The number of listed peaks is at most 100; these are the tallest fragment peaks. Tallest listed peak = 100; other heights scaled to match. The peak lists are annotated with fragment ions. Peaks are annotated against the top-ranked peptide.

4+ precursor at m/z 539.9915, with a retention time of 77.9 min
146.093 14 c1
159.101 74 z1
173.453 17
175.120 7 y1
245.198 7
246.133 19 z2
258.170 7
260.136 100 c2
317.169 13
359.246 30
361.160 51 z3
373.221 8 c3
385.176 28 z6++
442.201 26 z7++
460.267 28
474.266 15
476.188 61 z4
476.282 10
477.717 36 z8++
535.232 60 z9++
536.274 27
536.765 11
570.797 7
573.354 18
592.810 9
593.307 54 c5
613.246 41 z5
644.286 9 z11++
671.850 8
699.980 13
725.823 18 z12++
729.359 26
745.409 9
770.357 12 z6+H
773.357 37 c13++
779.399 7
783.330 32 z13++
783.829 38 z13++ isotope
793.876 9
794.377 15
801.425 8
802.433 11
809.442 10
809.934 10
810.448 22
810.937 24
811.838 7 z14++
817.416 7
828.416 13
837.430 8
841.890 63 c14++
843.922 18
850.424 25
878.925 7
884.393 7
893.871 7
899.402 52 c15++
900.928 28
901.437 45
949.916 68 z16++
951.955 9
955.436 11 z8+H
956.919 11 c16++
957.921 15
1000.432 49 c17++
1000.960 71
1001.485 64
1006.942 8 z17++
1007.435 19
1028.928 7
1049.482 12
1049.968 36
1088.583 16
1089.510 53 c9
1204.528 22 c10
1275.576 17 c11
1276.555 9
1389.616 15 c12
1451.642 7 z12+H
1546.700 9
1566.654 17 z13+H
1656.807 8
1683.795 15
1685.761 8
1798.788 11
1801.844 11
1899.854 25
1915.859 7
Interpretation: QNLYGDYAFDANRHDDSR
Est. probability: 99%
Next best: none found
Mods: none; Explained intensity: 56%; Protein's organism: Mus musculus; Neutral mass: 2155.937 Da

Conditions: The material is from Mus musculus. Experimental condition: run type: fraction series; strain: C57BL/6; material: cerebellum; extract: synaptosome fraction; treatment: DSSO cross-linking; fraction: SCX fraction 19. The sample was digested using trypsin. The instrument was LTQ Orbitrap Elite, and the fragmentation method was ETD.